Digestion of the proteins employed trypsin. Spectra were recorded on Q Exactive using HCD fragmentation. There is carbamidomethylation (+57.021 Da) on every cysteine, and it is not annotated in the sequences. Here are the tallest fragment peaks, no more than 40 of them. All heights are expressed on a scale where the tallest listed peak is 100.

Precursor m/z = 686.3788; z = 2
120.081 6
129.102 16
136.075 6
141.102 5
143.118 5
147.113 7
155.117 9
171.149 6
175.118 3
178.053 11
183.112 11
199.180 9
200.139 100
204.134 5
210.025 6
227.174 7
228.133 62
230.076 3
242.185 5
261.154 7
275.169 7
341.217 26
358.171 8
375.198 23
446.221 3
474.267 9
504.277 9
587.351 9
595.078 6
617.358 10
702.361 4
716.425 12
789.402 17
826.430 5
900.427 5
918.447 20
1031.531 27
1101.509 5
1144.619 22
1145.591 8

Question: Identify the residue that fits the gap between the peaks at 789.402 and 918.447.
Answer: Delta = 129.045; match: glutamate (E) (residue mass 129.043).

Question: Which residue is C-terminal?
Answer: Lysine, i.e. K.

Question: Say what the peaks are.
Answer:
y1	147.113
y2	261.154
y3	375.198
y4	474.267
y5	587.351
y7	789.402
y8	918.447
y9	1031.531
y10	1144.619
b2	228.133
b3	341.217
y1-H2O	129.102
y3-NH3	358.171
y8-H2O	900.427
a2	200.139
int. II-CO	199.180
int. II	227.174

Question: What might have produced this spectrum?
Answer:
* NIILESDLVNNK	confident, 99%

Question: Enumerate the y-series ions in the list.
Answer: y1, y2, y3, y4, y5, y7, y8, y9 and y10.